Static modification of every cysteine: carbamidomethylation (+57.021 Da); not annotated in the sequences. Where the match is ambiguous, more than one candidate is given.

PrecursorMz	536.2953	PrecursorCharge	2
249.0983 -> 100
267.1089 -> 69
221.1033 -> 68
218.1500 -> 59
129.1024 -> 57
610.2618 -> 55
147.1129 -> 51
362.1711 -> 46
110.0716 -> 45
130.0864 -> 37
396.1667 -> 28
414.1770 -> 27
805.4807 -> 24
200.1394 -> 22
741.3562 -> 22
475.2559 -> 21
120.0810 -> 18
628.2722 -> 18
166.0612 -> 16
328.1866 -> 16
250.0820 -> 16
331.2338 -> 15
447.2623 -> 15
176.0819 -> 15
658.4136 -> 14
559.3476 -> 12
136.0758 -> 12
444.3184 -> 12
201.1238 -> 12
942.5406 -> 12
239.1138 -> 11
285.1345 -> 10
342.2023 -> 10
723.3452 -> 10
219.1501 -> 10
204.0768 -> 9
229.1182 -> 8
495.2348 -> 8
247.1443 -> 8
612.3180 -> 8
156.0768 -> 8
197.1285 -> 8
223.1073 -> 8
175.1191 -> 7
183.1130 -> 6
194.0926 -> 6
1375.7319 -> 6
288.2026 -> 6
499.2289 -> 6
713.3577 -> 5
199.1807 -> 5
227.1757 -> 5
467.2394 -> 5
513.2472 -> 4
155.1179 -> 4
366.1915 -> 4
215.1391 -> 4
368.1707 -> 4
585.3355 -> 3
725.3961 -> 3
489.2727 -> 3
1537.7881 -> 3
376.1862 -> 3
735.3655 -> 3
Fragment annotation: H immonium 110.07 | F immonium 120.08 | y1-H2O+ 129.10 | y1-NH3+ 130.09 | y1+ 147.11 | internal-LI-CO 199.18 | y2-H2O+ 200.14 | y2-NH3+ 201.12 | y2+ 218.15 | internal-FV-CO 219.15 | internal-LI 227.18 | internal-DL 229.12 | a2+ 239.11 | internal-FV 247.14 | b2-H2O+ 249.10 | b2+ 267.11 | internal-HF 285.13 | internal-VDL 328.19 | y3+ 331.23 | internal-DLI 342.20 | internal-FVD 362.17 | b3-H2O+ 396.17 | b3+ 414.18 | y4+ 444.32 | internal-FVDL 475.26 | b4-H2O+ 495.23 | internal-HFVD 499.23 | b4+ 513.25 | y5+ 559.35 | b5-H2O+ 610.26 | b5+ 628.27 | y6+ 658.41 | a6+ 713.36 | b6-H2O+ 723.35 | b6+ 741.36 | y7+ 805.48 | y8+ 942.54
Candidates: {"EHFVDLIAK": "99%"}
Theoretical neutral mass: 1070.5760 Da; Precursor mass error: +0.0 ppm; Explained intensity: 78%; Cleavages seen: 8 of 8; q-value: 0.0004

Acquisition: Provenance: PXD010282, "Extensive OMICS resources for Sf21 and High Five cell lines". Species listed for the study: Spodoptera frugiperda and Trichoplusia ni. Sample conditions: strain: Sf21; material: cells; extract: tryptic peptides, high pH reversed-phase prefractionated; method: MaxQuant Andromeda peak list, HCD FTMS. Proteins were subjected to digestion with trypsin. These are deconvoluted peaks, so an ion of higher charge, the precursor included, can appear at its 1+ m/z.